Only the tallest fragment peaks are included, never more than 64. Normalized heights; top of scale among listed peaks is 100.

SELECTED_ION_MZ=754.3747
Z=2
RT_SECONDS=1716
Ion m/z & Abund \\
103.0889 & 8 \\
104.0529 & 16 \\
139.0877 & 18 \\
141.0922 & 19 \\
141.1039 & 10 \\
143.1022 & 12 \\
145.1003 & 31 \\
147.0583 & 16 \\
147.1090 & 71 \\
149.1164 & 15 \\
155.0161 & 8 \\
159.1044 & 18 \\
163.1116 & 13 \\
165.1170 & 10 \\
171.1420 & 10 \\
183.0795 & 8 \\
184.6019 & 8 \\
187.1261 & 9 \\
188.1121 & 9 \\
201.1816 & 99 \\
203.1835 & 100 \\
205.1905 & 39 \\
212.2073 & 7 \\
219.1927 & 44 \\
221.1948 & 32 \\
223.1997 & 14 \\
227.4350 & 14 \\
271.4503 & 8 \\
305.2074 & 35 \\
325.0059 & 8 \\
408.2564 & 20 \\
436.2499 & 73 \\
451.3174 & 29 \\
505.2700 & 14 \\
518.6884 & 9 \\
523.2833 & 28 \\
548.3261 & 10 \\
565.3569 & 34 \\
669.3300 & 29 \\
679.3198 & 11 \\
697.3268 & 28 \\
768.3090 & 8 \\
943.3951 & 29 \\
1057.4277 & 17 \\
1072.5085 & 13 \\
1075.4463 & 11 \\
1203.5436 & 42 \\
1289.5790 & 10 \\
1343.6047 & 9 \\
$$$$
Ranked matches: {"[iTRAQ8plex]-MSC[Propionamide]MDNK[iTRAQ8plex]": "90%"}
Modifications: an iTRAQ 8-plex tag on the N-terminus, propionamide on C3 and an iTRAQ 8-plex tag on K7
Elemental formula: C47[13C]14H106N16[15N]2O19S3
Precursor error: -7.0 ppm
Bonds covered: 5 of 6
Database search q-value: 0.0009
Measured neutral mass: 1506.735 Da
Order not fixed by the main ion series: M4-D5
Peak labels: immonium M = 104.0529, a1 = 408.2564, b1 = 436.2499, y1 = 451.3174, b2-18 = 505.2700, b2 = 523.2833, y2-17 = 548.3261, y2 = 565.3569, a3 = 669.3300, b3-18 = 679.3198, b3 = 697.3268, b5 = 943.3951, b6 = 1057.4277, y6 = 1072.5085

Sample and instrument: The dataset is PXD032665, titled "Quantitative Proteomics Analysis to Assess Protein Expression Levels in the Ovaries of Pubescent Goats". Organism of origin: Capra hircus. Digestion was done with trypsin. Instrument for these spectra: Q Exactive HF.